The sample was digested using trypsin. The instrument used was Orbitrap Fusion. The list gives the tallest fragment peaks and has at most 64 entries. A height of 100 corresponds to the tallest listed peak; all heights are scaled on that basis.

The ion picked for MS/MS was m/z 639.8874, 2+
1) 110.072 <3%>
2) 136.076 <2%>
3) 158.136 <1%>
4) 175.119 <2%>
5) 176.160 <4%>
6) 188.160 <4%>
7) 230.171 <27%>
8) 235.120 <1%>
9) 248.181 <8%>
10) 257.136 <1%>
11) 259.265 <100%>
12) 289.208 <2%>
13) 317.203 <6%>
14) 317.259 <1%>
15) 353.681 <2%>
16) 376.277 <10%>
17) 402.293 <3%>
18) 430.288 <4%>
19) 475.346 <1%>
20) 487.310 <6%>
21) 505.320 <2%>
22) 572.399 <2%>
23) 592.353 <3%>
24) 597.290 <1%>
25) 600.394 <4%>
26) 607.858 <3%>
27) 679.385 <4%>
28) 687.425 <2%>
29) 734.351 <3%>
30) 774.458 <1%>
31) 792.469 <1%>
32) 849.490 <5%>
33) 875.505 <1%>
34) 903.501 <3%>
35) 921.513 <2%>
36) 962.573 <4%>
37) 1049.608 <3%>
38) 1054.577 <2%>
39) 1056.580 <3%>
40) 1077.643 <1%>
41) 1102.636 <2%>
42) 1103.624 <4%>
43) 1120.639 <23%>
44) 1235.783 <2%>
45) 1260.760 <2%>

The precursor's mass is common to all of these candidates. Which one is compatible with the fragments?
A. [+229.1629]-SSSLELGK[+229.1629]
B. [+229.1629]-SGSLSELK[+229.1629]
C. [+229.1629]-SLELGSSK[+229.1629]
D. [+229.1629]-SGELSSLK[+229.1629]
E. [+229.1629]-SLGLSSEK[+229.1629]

Select E ([+229.1629]-SLGLSSEK[+229.1629]).

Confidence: 99%
Assigned peaks: 230.171 -> cleaved tag, 376.277 -> y1, 317.203 -> b1, 487.310 -> b3, 849.490 -> y6, 430.288 -> b2, 679.385 -> y4, 600.394 -> b4, 962.573 -> y7, 903.501 -> b7, 592.353 -> y3, 402.293 -> a2, 289.208 -> a1, 505.320 -> y2, 687.425 -> b5, 572.399 -> a4, 875.505 -> a7, 774.458 -> b6, 792.469 -> y5